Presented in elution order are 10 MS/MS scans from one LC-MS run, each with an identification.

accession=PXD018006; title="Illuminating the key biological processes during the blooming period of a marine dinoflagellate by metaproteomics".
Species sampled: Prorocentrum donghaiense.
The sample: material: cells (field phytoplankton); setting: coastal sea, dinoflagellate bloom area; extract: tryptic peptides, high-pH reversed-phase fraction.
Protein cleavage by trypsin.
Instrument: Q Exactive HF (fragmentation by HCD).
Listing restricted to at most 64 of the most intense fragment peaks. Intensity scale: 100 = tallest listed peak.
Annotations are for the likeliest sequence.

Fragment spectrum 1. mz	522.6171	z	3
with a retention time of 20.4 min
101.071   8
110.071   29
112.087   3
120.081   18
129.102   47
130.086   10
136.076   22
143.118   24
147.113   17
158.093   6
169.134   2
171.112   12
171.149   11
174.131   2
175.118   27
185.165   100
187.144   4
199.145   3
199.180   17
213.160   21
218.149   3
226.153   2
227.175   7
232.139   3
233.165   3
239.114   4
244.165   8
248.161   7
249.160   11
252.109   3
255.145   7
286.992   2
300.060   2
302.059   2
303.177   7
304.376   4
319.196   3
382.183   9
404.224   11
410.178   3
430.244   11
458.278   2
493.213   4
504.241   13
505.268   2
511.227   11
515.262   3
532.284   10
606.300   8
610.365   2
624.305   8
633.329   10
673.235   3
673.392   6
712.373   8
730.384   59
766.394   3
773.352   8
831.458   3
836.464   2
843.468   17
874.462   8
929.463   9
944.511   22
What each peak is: 175.118 -> y1 | 232.139 -> y2 | 303.177 -> y3 | 404.224 -> y4 | 532.284 -> y5 | 633.329 -> y6 | 730.384 -> y7 | 843.468 -> y8 | 944.511 -> y9 | 213.160 -> b2 | 836.464 -> b8 | 158.093 -> y1-NH3 | 515.262 -> y5-NH3 | 712.373 -> y7-H2O | 185.165 -> a2 | 143.118 -> IG-CO internal | 171.112 -> IG internal | 239.114 -> HT internal | 252.109 -> NH internal | 410.178 -> GTNH internal | 101.071 -> imm(Q) | 110.071 -> imm(H) | 112.087 -> imm(R-NH3)
Sequence: VIGTNHTLPTQTAGR
Chance of being right: 0.99
Not ruled out: -
Modifications: none; Error: -1.7 ppm; Observed mass: 1564.829 Da

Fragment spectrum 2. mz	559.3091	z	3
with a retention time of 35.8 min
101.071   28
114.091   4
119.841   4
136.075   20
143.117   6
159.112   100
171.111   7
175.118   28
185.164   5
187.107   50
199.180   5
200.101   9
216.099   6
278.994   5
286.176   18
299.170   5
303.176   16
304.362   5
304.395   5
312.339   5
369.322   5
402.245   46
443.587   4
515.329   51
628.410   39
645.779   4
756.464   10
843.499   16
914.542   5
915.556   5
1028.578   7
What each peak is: 175.118 -> y1 | 303.176 -> y2 | 402.245 -> y3 | 515.329 -> y4 | 628.410 -> y5 | 756.464 -> y6 | 843.499 -> y7 | 914.542 -> y8 | 1028.578 -> y9 | 187.107 -> b2 | 286.176 -> b3 | 159.112 -> a2 | 143.117 -> VA-CO internal | 171.111 -> VA internal | 200.101 -> AQ internal | 216.099 -> SQ internal | 299.170 -> VAQ internal | 101.071 -> imm(Q) | 136.075 -> imm(Y)
Sequence: SVVAQYNASQLIVQR
Chance of being right: 0.99
Not ruled out: -
Modifications: none; Error: +0.1 ppm; Observed mass: 1674.905 Da

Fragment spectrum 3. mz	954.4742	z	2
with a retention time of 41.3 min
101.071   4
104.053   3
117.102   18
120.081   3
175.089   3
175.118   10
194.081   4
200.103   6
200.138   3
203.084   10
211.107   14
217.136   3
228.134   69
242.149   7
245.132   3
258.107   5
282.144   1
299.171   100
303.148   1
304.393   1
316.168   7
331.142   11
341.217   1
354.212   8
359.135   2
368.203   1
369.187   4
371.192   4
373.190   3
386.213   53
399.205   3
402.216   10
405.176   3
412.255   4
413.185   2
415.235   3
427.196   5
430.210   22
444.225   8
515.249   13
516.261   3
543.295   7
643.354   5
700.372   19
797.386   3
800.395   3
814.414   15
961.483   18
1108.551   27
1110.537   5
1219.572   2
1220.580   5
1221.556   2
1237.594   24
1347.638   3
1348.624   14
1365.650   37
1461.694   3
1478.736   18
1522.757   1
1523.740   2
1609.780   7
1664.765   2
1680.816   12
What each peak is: 175.118 -> y1 | 386.213 -> y3 | 643.354 -> y5 | 700.372 -> y6 | 814.414 -> y7 | 961.483 -> y8 | 1108.551 -> y9 | 1237.594 -> y10 | 1365.650 -> y11 | 1478.736 -> y12 | 1609.780 -> y13 | 1680.816 -> y14 | 228.134 -> b2 | 299.171 -> b3 | 430.210 -> b4 | 543.295 -> b5 | 800.395 -> b7 | 368.203 -> y3-H2O | 369.187 -> y3-NH3 | 797.386 -> y7-NH3 | 1219.572 -> y10-H2O | 1347.638 -> y11-H2O | 1348.624 -> y11-NH3 | 211.107 -> b2-NH3 | 282.144 -> b3-NH3 | 413.185 -> b4-NH3 | 200.138 -> a2 | 402.216 -> a4 | 175.089 -> AM-CO internal | 200.103 -> QA internal | 203.084 -> AM internal | 217.136 -> MI-CO internal | 242.149 -> IQ internal | 245.132 -> MI internal | 258.107 -> QE internal | 316.168 -> AMI internal | 331.142 -> QAM internal | 371.192 -> IQE internal | 373.190 -> MIQ internal | 405.176 -> QEF internal | 444.225 -> QAMI internal | 101.071 -> imm(Q) | 104.053 -> imm(M) | 120.081 -> imm(F)
Sequence: VQAMIQEFFNGKEPNR
Chance of being right: 0.99
Not ruled out: -
Modifications: none; Error: -1.1 ppm; Observed mass: 1906.934 Da

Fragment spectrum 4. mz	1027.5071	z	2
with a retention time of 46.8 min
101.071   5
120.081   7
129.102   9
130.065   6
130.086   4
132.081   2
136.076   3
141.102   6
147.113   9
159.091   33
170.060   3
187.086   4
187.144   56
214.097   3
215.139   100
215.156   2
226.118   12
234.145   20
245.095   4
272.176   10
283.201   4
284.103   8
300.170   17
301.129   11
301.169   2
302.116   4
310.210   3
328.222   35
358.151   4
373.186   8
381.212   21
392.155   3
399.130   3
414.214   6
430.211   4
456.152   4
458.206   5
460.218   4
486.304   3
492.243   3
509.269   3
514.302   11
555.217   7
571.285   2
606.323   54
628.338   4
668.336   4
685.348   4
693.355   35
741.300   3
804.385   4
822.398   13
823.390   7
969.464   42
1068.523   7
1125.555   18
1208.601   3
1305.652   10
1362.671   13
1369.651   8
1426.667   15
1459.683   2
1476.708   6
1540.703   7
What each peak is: 147.113 -> y1 | 234.145 -> y2 | 381.212 -> y3 | 509.269 -> y4 | 606.323 -> y5 | 693.355 -> y6 | 822.398 -> y7 | 969.464 -> y8 | 1125.555 -> y10 | 1369.651 -> y12 | 1426.667 -> y13 | 1540.703 -> y14 | 215.139 -> b2 | 328.222 -> b3 | 514.302 -> b4 | 628.338 -> b5 | 129.102 -> y1-H2O | 130.086 -> y1-NH3 | 492.243 -> y4-NH3 | 804.385 -> y7-H2O | 1305.652 -> y12-CH4SO | 1362.671 -> y13-CH4SO | 1476.708 -> y14-CH4SO | 310.210 -> b3-H2O | 668.336 -> b6-NH3 | 187.144 -> a2 | 486.304 -> a4 | 226.118 -> PQ internal | 245.095 -> PM(+15.99) internal | 272.176 -> IW-CO internal | 300.170 -> IW internal | 301.129 -> WN internal | 302.116 -> GPM(+15.99) internal | 358.151 -> WNG internal | 373.186 -> PQF internal | 414.214 -> IWN internal | 460.218 -> SPQF internal | 101.071 -> imm(Q) | 120.081 -> imm(F) | 159.091 -> imm(W)
Sequence: TIIWNGPM(+15.99)GVFESPQFSK
Chance of being right: 0.99
Not ruled out: -
Modifications: oxidation on M8; Error: +0.9 ppm; Observed mass: 2053.000 Da

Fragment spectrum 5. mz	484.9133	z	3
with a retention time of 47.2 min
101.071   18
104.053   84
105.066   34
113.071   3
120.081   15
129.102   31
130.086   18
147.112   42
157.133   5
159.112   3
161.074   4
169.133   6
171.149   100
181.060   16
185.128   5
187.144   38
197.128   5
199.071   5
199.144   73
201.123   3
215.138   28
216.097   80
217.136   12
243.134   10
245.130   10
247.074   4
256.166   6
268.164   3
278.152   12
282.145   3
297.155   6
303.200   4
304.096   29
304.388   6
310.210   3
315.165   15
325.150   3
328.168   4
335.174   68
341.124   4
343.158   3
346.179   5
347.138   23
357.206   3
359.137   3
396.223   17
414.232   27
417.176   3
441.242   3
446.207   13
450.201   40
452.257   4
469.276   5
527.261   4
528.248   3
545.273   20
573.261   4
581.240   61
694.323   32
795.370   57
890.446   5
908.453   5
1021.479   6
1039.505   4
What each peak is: 147.112 -> y1 | 278.152 -> y2 | 335.174 -> y3 | 450.201 -> y4 | 581.240 -> y5 | 694.323 -> y6 | 795.370 -> y7 | 908.453 -> y8 | 199.144 -> b2 | 414.232 -> b4 | 545.273 -> b5 | 129.102 -> y1-H2O | 130.086 -> y1-NH3 | 890.446 -> y8-H2O | 1021.479 -> y9-H2O | 268.164 -> b3-H2O | 396.223 -> b4-H2O | 527.261 -> b5-H2O | 528.248 -> b5-NH3 | 171.149 -> a2 | 187.144 -> LT-CO internal | 197.128 -> LT-H2O internal | 215.138 -> LT internal | 216.097 -> SQ internal | 217.136 -> ML-CO internal | 245.130 -> ML internal | 247.074 -> MD internal | 297.155 -> VSQ-H2O internal | 304.096 -> MDG internal | 315.165 -> VSQ internal | 328.168 -> MLT-H2O internal | 346.179 -> MLT internal | 347.138 -> SQM internal | 417.176 -> LMDG internal | 446.207 -> VSQM internal | 101.071 -> imm(Q) | 104.053 -> imm(M)
Sequence: VVSQMLTLMDGMK
Chance of being right: 0.99
Not ruled out: -
Modifications: none; Error: -0.4 ppm; Observed mass: 1451.718 Da

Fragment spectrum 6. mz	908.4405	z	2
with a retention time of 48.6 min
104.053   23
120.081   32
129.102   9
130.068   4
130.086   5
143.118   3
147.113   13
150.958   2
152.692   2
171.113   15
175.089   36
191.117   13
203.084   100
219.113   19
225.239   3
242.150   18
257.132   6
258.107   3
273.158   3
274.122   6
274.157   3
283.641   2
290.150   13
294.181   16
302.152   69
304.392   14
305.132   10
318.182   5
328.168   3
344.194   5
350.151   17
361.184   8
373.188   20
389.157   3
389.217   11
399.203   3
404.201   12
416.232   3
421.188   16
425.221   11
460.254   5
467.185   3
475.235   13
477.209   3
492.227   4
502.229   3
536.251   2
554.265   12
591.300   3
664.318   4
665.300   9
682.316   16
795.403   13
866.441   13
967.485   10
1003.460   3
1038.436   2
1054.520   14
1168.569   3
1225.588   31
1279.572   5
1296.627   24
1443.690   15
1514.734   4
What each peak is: 147.113 -> y1 | 294.181 -> y2 | 425.221 -> y3 | 554.265 -> y4 | 682.316 -> y5 | 795.403 -> y6 | 866.441 -> y7 | 967.485 -> y8 | 1054.520 -> y9 | 1168.569 -> y10 | 1225.588 -> y11 | 1296.627 -> y12 | 1443.690 -> y13 | 1514.734 -> y14 | 203.084 -> b2 | 302.152 -> b3 | 373.188 -> b4 | 591.300 -> b6 | 129.102 -> y1-H2O | 130.086 -> y1-NH3 | 536.251 -> y4-H2O | 664.318 -> y5-H2O | 665.300 -> y5-NH3 | 475.235 -> y8-H2O^2 | 1003.460 -> b11-H2O | 175.089 -> a2 | 274.157 -> a3 | 143.118 -> AV-CO internal | 171.113 -> AV internal | 191.117 -> AF-CO internal | 219.113 -> AF internal | 242.150 -> IQ internal | 258.107 -> QE internal | 290.150 -> AFA internal | 318.182 -> VAF internal | 389.217 -> AVAF internal | 502.229 -> IQEM internal | 104.053 -> imm(M) | 120.081 -> imm(F)
Sequence: MAVAFAGNSTAIQEMFK
Chance of being right: 0.99
Not ruled out: -
Modifications: none; Error: -1.7 ppm; Observed mass: 1814.866 Da

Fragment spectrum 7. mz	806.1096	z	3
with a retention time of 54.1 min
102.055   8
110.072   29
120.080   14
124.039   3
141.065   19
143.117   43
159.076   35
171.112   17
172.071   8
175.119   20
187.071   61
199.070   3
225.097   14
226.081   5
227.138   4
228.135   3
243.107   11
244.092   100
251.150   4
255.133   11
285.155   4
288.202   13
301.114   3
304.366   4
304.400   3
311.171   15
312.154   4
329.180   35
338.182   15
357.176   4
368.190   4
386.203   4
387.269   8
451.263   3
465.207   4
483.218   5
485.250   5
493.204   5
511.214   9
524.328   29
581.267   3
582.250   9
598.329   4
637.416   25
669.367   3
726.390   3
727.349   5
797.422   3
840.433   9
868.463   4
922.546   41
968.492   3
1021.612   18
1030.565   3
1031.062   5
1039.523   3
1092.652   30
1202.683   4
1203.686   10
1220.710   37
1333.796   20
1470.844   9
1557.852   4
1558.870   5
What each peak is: 175.119 -> y1 | 288.202 -> y2 | 387.269 -> y3 | 524.328 -> y4 | 637.416 -> y5 | 922.546 -> y8 | 1021.612 -> y9 | 1092.652 -> y10 | 1220.710 -> y11 | 1333.796 -> y12 | 1470.844 -> y13 | 1030.565 -> y19^2 | 187.071 -> b2 | 244.092 -> b3 | 357.176 -> b4 | 1203.686 -> y11-NH3 | 226.081 -> b3-H2O | 511.214 -> b6-NH3 | 581.267 -> b7-H2O | 582.250 -> b7-NH3 | 159.076 -> a2 | 329.180 -> a4 | 143.117 -> GL-CO internal | 171.112 -> GL internal | 172.071 -> GN internal | 225.097 -> SH internal | 228.135 -> GLG internal | 243.107 -> GNA internal | 251.150 -> HI internal | 285.155 -> LGN internal | 338.182 -> LSH internal | 451.263 -> LSHI internal | 485.250 -> FLSH internal | 102.055 -> imm(E) | 110.072 -> imm(H) | 120.080 -> imm(F) | 1031.062 -> y19^2 M+1
Sequence: GEGLGNAFLSHIQAVDGIIHVLR
Chance of being right: 0.99
Not ruled out: -
Modifications: none; Error: +1.9 ppm; Observed mass: 2415.307 Da

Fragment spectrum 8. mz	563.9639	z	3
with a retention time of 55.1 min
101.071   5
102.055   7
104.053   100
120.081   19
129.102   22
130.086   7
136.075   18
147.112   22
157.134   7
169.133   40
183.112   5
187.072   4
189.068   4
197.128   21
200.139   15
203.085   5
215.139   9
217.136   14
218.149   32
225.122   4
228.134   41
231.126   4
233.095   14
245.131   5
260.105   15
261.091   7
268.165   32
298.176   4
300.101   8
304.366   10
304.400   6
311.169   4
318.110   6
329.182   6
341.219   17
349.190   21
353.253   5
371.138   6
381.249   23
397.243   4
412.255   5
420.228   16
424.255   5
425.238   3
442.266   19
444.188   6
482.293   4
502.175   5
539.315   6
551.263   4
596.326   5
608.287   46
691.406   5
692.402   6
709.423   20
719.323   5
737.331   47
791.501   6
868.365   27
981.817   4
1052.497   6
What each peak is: 147.112 -> y1 | 218.149 -> y2 | 349.190 -> y3 | 420.228 -> y4 | 551.263 -> y5 | 608.287 -> y6 | 737.331 -> y7 | 868.365 -> y8 | 1052.497 -> y10 | 228.134 -> b2 | 341.219 -> b3 | 442.266 -> b4 | 539.315 -> b5 | 709.423 -> b7 | 129.102 -> y1-H2O | 130.086 -> y1-NH3 | 719.323 -> y7-H2O | 424.255 -> b4-H2O | 425.238 -> b4-NH3 | 691.406 -> b7-H2O | 692.402 -> b7-NH3 | 200.139 -> a2 | 169.133 -> PV-CO internal | 187.072 -> EG internal | 189.068 -> GM internal | 197.128 -> PV internal | 203.085 -> MA internal | 215.139 -> LT internal | 217.136 -> LM-CO internal | 233.095 -> ME-CO internal | 245.131 -> LM internal | 260.105 -> GMA internal | 261.091 -> ME internal | 268.165 -> PVA internal | 298.176 -> TPV internal | 300.101 -> MEG-H2O internal | 311.169 -> NLT-H2O internal | 318.110 -> MEG internal | 329.182 -> NLT internal | 381.249 -> PVAL internal | 102.055 -> imm(E) | 104.053 -> imm(M)
Sequence: INLTPVALMEGMAMAK
Chance of being right: 0.99
Not ruled out: -
Modifications: none; Error: +2.1 ppm; Observed mass: 1688.870 Da

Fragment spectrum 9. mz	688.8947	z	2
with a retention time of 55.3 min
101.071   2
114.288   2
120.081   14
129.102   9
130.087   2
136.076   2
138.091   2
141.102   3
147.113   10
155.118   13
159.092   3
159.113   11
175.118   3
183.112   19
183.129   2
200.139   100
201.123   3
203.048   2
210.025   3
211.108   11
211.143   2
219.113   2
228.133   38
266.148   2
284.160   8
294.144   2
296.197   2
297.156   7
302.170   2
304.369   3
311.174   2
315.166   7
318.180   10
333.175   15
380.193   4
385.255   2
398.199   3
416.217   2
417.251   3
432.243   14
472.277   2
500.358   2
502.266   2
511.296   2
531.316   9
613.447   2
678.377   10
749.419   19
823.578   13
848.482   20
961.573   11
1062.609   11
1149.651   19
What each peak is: 147.113 -> y1 | 333.175 -> y3 | 432.243 -> y4 | 531.316 -> y5 | 678.377 -> y6 | 749.419 -> y7 | 848.482 -> y8 | 961.573 -> y9 | 1062.609 -> y10 | 1149.651 -> y11 | 228.133 -> b2 | 315.166 -> b3 | 416.217 -> b4 | 129.102 -> y1-H2O | 130.087 -> y1-NH3 | 472.277 -> y9-H2O^2 | 211.108 -> b2-NH3 | 297.156 -> b3-H2O | 398.199 -> b4-H2O | 511.296 -> b5-H2O | 200.139 -> a2 | 183.112 -> LS-H2O internal | 201.123 -> LS internal | 219.113 -> AF internal | 284.160 -> LST-H2O internal | 302.170 -> LST internal | 318.180 -> VAF internal | 417.251 -> VAFV internal | 120.081 -> imm(F)
Sequence: NLSTLVAFVVGEK
Chance of being right: 0.99
Not ruled out: -
Modifications: none; Error: +2.7 ppm; Protein: aspartyl aminopeptidase (PCOR1329_LOCUS51664, A0ABN9UTY7); Position in protein: 28-40; Observed mass: 1375.775 Da

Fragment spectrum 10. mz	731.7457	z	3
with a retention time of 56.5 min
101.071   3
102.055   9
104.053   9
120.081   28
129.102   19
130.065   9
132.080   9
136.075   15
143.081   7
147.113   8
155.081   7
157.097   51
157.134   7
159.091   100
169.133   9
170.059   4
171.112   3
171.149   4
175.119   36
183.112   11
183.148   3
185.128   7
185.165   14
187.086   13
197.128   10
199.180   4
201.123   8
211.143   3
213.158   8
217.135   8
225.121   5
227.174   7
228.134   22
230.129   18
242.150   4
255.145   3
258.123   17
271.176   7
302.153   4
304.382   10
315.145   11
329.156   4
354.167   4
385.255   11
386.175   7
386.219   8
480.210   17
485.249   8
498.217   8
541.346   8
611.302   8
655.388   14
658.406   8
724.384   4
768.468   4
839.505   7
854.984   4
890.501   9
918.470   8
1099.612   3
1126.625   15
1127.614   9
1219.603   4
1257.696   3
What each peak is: 175.119 -> y1 | 385.255 -> y3 | 541.346 -> y5 | 271.176 -> y5^2 | 655.388 -> y6 | 768.468 -> y7 | 839.505 -> y8 | 1099.612 -> y10 | 1257.696 -> y12 | 225.121 -> b2 | 354.167 -> b3 | 498.217 -> b5 | 611.302 -> b6 | 724.384 -> b7 | 480.210 -> b5-H2O | 197.128 -> a2 | 101.071 -> imm(Q) | 102.055 -> imm(E) | 136.075 -> imm(Y)
Sequence: (-17.03)-QLESGLLLVTGPYAINGVPLR
Chance of being right: 0.99
Not ruled out: -
Modifications: cyclisation to pyroglutamate on the N-terminus; Error: -2.4 ppm; Protein: 60S ribosomal protein L6 (PCOR1329_LOCUS73465, A0ABN9X559); Position in protein: 127-147; Observed mass: 2192.215 Da